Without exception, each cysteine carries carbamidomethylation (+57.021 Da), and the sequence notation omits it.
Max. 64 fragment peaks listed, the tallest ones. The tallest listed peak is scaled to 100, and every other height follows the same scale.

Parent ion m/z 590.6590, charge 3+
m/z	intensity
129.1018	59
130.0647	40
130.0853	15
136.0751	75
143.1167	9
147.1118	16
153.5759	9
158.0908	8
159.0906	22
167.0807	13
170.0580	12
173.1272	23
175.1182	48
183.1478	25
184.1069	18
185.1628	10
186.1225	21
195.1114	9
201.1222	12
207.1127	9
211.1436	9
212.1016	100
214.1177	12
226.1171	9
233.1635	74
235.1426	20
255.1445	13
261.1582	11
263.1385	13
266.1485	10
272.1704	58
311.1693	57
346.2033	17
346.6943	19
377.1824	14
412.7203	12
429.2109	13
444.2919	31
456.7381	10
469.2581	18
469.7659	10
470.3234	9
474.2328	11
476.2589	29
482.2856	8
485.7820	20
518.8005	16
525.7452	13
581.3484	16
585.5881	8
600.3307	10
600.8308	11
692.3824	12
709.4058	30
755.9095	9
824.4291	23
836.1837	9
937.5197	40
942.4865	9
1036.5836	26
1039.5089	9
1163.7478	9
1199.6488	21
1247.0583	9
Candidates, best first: {"FIPNVYVIDQHGVIR": "high"}
Modifications: none; Monoisotopic mass: 1768.9624 Da; Error: -4.1 ppm; Bonds covered: 9 of 14; Protein: Putative Thiol:disulfide interchange protein DsbE (NITMOv2_1317, A0A0K2G9X7); Protein positions: 133-147
Assignments:
- 136.08: imm(Y)
- 158.09: y1-NH3+
- 175.12: y1+
- 233.16: a2+
- 261.16: b2+
- 311.17: int. PNV
- 346.69: y6-NH3++
- 377.18: int. NVY
- 412.72: y7++
- 444.29: y4+
- 469.26: y8++
- 474.23: int. PNVY
- 518.80: y9++
- 581.35: y5+
- 600.33: y10++
- 600.83: y10++ isotope
- 692.38: y6-NH3+
- 709.41: y6+
- 824.43: y7+
- 937.52: y8+
- 1036.58: y9+
- 1199.65: y10+

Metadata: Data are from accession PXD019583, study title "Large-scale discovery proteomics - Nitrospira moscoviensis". The sample originates from Nitrospira moscoviensis. Sample conditions: run type: fraction series; strain: M-1; genome: NZ_CP011801.1; material: cells; medium: NOB mineral salts medium with nitrite; setting: membrane bioreactor, steady state; extract: soluble protein fraction, high pH reversed-phase fractionated; fraction: high pH fraction 6. Cleavage enzyme: trypsin. The spectra were recorded on Q Exactive.